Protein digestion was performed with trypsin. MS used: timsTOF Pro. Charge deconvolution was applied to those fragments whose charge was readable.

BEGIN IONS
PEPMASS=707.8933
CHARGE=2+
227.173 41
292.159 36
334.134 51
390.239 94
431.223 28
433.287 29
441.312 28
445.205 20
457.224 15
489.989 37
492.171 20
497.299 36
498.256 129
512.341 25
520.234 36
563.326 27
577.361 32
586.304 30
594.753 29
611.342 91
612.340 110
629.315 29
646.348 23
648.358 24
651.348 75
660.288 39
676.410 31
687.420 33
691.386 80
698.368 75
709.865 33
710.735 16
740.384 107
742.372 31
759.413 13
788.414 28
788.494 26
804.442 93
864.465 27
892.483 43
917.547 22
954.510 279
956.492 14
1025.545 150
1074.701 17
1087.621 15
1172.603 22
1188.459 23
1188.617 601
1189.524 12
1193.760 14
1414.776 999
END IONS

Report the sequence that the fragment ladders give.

The precursor m/z of 707.8933 at charge 2+ translates to a neutral mass of 1413.772 Da.

We read the y series from the C-terminus, starting from water plus a proton (19.018):
y 498.256: +479.238 = unidentified residues
y 611.342: +113.086 = L/I
y 740.384: +129.042 = E
y 954.510: +214.126 = maybe L/I + T; order not shown
y 1025.545: +71.035 = A
y 1188.617: +163.072 = Y
Going from the last y ion to the whole peptide (MH+): 226.16 = a mass that would fit L/I + L/I

Reading the b ions from the N-terminus, with a proton (1.007) as the start:
b2 227.173: +226.166 = a mass that would fit L/I + L/I
b3 390.239: +163.066 = Y
b 804.442: +414.203 = unidentified residues

The steps fix [gap 226.166]YA[gap 214.126]EL[gap 479.238], where a mass stands for residues that they leave open. L = Leu or Ile.

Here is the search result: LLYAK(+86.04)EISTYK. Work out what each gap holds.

226.166 Da is LL, whose residues add up to 226.168.
214.126 Da is K(+86.04), whose residues add up to 214.132.
479.238 Da is STYK, whose residues add up to 479.238.
The whole peptide comes to 1413.776 Da, against 1413.772 measured.

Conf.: 0.90
Annotated peaks:
1414.78 → precursor
1188.62 → y9
954.51 → y7
1025.55 → y8
498.26 → y4
740.38 → y6
390.24 → b3
804.44 → b6
611.34 → y5
651.35 → y10++
227.17 → b2
586.30 → y9-NH3++
917.55 → b7
1087.62 → b9-H2O